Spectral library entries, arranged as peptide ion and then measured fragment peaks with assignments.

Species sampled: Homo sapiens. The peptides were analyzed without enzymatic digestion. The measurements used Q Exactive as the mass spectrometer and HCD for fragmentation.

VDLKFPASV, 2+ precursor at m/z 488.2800
70.066 16 P immonium
72.082 56 V immonium
73.066 21
74.061 6
75.045 7
84.045 8
84.081 7 K-17 immonium
86.097 100 L/I immonium
102.055 18
104.071 6
118.087 20 y1
120.081 12 F immonium
122.081 9
123.117 5
129.102 12
131.070 8
132.102 45
136.076 6
147.102 29
149.081 6
169.097 5 internal-PA
173.092 5
187.109 7 a2
197.129 5
201.124 5 internal-DL-28
202.108 4
203.141 5
205.120 15 y2
208.154 5
215.103 8 b2
219.134 6
229.119 11 internal-DL
243.134 12
325.187 5
366.264 12
373.209 6 y4
520.277 4 y5
603.350 4 b5
627.351 5
761.455 6 y7
Estimated confidence: 99%

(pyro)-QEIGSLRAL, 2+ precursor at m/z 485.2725
70.066 11
72.082 20
84.045 5 a1
84.081 6
86.097 100 L/I immonium
102.055 4 E immonium
102.092 7
104.071 6
118.086 3
119.049 4
120.081 23
122.081 8
123.117 8
129.102 7
132.102 21 y1
136.076 4
147.102 6
166.086 19
184.169 4
202.107 11
203.140 6 y2
223.107 5
232.191 6
241.082 4 b2
243.132 4 internal-EI
272.186 4
284.186 7
326.171 4 a3
354.166 3 b3
359.240 5 y3
380.154 4
385.233 4
406.683 4
429.687 13
472.325 9 y4
557.304 4
559.357 9 y5
598.366 5 y6-18
616.378 36 y6
690.346 5
Estimated confidence: 99%

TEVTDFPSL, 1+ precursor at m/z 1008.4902
70.066 19 P immonium
72.081 14 V immonium
73.066 12
86.097 18 L/I immonium
89.060 13
101.071 20
120.081 18 F immonium
147.102 25
185.092 14 internal-PS
201.124 16 y2-18
231.097 41 b2
276.134 14
316.186 100 y3
330.165 31 b3
359.155 47
364.150 14 internal-TDF
373.150 13
375.203 16
413.200 13 b4-18
463.260 34 y4
486.234 13
506.225 47
510.219 16
512.250 13
528.229 24 b5-18
529.281 13
546.241 32 b5
557.271 20
576.228 27
587.281 19
594.240 24
605.293 36
658.319 15
665.315 16 a6
675.297 40 b6-18
676.321 18
688.330 18
693.308 32 b6
759.364 26
858.434 16
Estimated confidence: 99%